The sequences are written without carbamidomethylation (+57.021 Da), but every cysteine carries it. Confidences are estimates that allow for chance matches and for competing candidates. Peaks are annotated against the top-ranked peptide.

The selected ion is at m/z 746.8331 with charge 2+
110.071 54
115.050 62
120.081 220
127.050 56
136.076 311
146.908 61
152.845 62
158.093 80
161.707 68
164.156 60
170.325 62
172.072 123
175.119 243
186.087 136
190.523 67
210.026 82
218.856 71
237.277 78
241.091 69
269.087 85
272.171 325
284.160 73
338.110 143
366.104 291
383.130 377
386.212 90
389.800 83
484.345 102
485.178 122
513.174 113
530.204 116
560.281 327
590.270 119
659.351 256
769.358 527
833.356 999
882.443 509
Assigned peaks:
* 115.050 = b(2)
* 120.081 = immonium F
* 158.093 = y(1)-NH3
* 172.072 = b(3)
* 175.119 = y(1)
* 269.087 = b(4)-NH3
* 272.171 = y(2)
* 383.130 = b(5)-NH3
* 386.212 = y(3)
* 530.204 = b(6)-NH3
* 590.270 = y(5)
* 769.358 = y(8)-CH4SO
* 833.356 = y(8)
* 882.443 = y(9)-CH4SO
Proposed peptides:
1. GGGNNFLGGEGM[Oxidation]NPR	99%
Modified residues: oxidation on M12
Formula: C60H93N21O22S
Theoretical neutral mass: 1491.6525 Da
Bonds covered: 7 of 14
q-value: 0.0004
Observed mass: 1491.652 Da
Order taken from the database: N4-L7, G8-E10, G11-M12

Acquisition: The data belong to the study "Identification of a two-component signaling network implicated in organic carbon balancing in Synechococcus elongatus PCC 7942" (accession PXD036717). organism=Synechococcus elongatus PCC 7942 = FACHB-805. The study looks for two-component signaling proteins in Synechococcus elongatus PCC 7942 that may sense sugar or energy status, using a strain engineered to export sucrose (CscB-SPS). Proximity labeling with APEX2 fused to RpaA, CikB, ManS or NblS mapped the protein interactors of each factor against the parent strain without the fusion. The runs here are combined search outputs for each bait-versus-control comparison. Experimental condition: strain: PCC 7942; material: cells; genotype: sucrose export strain (CscB-SPS); extract: streptavidin-enriched biotinylated proteins; comparison: ManS-APEX2 bait versus parent strain without fusion. Protein cleavage by trypsin. Instrument = Q Exactive. Fragments with a clear isotope pattern were recalculated as singly charged ions.